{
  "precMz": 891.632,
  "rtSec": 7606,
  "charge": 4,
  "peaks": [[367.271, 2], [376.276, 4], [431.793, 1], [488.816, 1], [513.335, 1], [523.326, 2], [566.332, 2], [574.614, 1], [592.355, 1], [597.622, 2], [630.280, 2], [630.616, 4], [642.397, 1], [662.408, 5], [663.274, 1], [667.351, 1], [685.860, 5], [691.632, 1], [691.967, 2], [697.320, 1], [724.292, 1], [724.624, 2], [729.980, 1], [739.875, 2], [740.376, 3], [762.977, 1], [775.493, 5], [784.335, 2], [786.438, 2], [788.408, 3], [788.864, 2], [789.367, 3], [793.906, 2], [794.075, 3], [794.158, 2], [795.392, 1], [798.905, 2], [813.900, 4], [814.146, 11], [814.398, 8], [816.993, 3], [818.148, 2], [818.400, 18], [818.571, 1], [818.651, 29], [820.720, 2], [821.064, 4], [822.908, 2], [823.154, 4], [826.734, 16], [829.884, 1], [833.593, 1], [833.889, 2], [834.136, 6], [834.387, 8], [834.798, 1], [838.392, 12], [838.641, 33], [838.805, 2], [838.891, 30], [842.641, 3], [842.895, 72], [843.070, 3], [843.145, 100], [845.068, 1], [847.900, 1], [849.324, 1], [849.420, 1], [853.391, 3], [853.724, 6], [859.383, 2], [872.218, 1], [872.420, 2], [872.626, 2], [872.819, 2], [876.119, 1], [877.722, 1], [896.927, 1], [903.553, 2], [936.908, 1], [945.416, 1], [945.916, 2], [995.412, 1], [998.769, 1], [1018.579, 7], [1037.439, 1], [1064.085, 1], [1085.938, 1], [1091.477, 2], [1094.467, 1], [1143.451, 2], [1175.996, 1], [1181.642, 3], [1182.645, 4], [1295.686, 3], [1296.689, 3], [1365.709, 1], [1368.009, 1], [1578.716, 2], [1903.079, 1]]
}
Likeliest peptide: (tmt)-VYGILQDYNS(ph)DS(ph)NES(ph)EHS(ph)NEK(tmt)K(tmt), fairly confident
PTMs: a TMT 6/10/11-plex tag on the N-terminus, phosphorylation on S10, phosphorylation on S12, phosphorylation on S15, phosphorylation on S18, a TMT 6/10/11-plex tag on K21 and a TMT 6/10/11-plex tag on K22 | Theoretical neutral mass: 3562.4953 Da | Backbone bonds with an ion: 12 of 21 | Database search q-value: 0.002 | Organism: Plasmodium falciparum | Precursor neutral mass: 3562.499 Da
Assignments: 367.271 (y2++), 376.276 (y1), 431.793 (y3++), 488.816 (y4++), 523.326 (y5-H3PO4++), 662.408 (b4), 739.875 (y8-H3PO4++), 740.376 (y8-H3PO4++ isotope), 775.493 (b5), 788.864 (y8++), 789.367 (y8++ isotope), 849.324 (y15+++), 853.391 (y9++), 903.553 (b6), 1018.579 (b7), 1085.938 (y13-H3PO4++), 1181.642 (b8), 1182.645 (b8 isotope), 1295.686 (b9), 1296.689 (b9 isotope)

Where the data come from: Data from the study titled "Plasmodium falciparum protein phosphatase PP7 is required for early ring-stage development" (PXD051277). The specimen is from Plasmodium falciparum 3D7. Experimental condition: strain: 3D7 DiCre PP7-HA:loxP; material: schizonts (saponin-lysed parasite pellet); medium: RPMI 1640 with Albumax II in human erythrocytes; extract: SMOAC phosphopeptide enrichment, basic reversed-phase fractionation; tmt channels: vehicle (DMSO) vs rapamycin-induced PP7 disruption, 5 each; fraction: fraction 4. Proteolysis: trypsin. Fragment spectra were generated by CID and measured on Orbitrap Eclipse.